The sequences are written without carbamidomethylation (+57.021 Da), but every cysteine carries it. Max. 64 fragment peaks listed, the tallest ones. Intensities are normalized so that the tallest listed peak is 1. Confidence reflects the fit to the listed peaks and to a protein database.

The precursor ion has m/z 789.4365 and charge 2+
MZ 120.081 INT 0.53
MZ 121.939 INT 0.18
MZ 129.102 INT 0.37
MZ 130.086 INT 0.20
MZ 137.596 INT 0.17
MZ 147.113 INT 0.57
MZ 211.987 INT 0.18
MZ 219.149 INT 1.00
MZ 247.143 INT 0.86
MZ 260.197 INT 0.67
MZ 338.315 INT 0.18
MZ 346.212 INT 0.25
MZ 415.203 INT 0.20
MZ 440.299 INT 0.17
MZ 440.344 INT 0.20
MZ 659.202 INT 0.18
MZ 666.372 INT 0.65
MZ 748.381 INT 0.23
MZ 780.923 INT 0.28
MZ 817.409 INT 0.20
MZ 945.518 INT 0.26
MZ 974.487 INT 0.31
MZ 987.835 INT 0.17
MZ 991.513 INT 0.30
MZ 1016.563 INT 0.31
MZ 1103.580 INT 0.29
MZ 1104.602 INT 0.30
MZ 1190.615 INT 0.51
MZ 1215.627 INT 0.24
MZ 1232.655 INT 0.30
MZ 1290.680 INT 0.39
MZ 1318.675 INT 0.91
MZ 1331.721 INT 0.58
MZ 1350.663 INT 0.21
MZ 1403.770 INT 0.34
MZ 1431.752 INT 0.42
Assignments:
147.113  y1 +K
260.197  y2 +L
748.381  y7
991.513  y9 +SR
1104.602  y10 +L
1232.655  y11 +Q
1331.721  y12 +V
666.372  y12^2
247.143  b2 +FV
346.212  b3 +V
945.518  b8
1016.563  b9 +A
1103.580  b10 +S
1190.615  b11 +S
1318.675  b12 +Q
1431.752  b13 +L
129.102  y1-18
130.086  y1-17
974.487  y9-17
1215.627  y11-17
219.149  a2
1290.680  a12
1403.770  a13
780.923  precursor-17^2
120.081  immonium F
Proposed peptide: FVVQLSRDASSQLK 99%
Mods: none; Molecular formula: C69H116N20O22; Mass error: +0.7 ppm; Bond coverage: 11 of 13; Source protein: Transcription initiation factor TFIID subunit 5 (LOC113506436, A0A7E5WY38); Location: 155-168; Species: Trichoplusia ni; Precursor neutral mass: 1576.858 Da; Order taken from the database: F1-V2, S6-R7

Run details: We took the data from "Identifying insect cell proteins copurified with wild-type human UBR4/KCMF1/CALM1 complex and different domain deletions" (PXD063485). organism=Trichoplusia ni. Sample details: strain: High Five cells; material: purified recombinant human UBR4/KCMF1/CALM1 complex with copurified insect proteins; extract: HisTrap affinity and size-exclusion purification. Cleavage enzyme: trypsin. Spectra were acquired by HCD fragmentation; the instrument was Orbitrap Exploris 480.